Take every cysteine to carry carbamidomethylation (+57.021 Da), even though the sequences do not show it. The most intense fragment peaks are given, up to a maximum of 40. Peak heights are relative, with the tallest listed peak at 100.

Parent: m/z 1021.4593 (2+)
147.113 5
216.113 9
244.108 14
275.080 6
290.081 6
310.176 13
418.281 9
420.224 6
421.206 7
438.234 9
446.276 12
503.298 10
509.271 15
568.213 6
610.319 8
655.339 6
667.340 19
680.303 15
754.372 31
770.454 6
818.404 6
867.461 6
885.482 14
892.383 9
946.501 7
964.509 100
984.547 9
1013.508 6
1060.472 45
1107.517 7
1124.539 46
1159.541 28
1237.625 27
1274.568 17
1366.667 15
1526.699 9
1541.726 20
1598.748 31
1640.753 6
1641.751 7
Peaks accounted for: y1+ 147.113, y2+ 310.176, y3+ 438.234, y4+ 509.271, y5+ 610.319, y6+ 667.340, y7+ 754.372, y8+ 867.461, y9+ 964.509, y10+ 1124.539, y11+ 1237.625, y12+ 1366.667, y13+ 1526.699, y14+ 1640.753, b2+ 244.108, y3-H2O+ 420.224, y3-NH3+ 421.206, y9-H2O+ 946.501, y10-NH3+ 1107.517, a2+ 216.113, internal NC 275.080, internal CE 290.081, y14+ isotope 1641.751
Interpretation: GWGTNCELCPLSGTAQYK - 0.99
Modified residues: only the fixed ones; Chemical formula: C87H132N24O29S2; Precursor mass error: +0.3 ppm; Explained intensity: 60%; Cleavages seen: 15 of 17; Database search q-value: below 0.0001; Protein: Fibrillin-1 (fbn1, A0A8P4KN02); Location: 2409-2426; Taxon: Dicentrarchus labrax; Order taken from the database: G1-W2, G3-T4

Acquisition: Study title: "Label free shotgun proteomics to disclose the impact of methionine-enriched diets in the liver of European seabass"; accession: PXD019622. Source species: Dicentrarchus labrax. Peptides were produced with trypsin as the protease. Instrument used: Q Exactive.